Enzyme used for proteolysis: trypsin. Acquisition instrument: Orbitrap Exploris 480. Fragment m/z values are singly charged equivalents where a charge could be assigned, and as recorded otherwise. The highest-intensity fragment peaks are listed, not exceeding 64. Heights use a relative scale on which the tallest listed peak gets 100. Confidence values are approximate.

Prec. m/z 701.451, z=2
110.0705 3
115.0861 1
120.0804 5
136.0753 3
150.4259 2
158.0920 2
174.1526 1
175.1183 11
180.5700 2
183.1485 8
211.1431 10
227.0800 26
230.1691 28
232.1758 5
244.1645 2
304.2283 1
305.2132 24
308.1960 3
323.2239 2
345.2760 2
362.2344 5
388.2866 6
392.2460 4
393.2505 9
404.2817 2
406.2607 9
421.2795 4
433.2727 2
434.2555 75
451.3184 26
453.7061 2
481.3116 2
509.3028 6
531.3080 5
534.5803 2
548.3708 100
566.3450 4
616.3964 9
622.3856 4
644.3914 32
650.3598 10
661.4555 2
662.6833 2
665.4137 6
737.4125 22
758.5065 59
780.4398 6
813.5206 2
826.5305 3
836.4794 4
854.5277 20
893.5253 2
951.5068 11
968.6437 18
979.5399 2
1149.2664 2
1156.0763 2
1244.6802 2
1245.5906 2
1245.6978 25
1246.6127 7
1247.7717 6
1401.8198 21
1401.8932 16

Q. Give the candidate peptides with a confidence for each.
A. (+304.21)-EPLPLPK(+304.21) - 0.90; or (+304.21)-EPLPIPK(+304.21) - 0.10
Mass alone cannot separate the I and L versions.

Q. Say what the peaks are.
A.
183.1485 internal PL-CO
211.1431 internal PL
305.2132 whole tag
308.1960 internal PLP
406.2607 a1
421.2795 internal PLPL
434.2555 b1
451.3184 y1
531.3080 b2
548.3708 y2
616.3964 a3
644.3914 b3
661.4555 y3
758.5065 y4
826.5305 a5
854.5277 b5
968.6437 y6
1401.8932 parent

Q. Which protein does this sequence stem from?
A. Acyltransferase (Awat2, D4A598), residues 285 to 291; it is shared, with other genes numbering 1.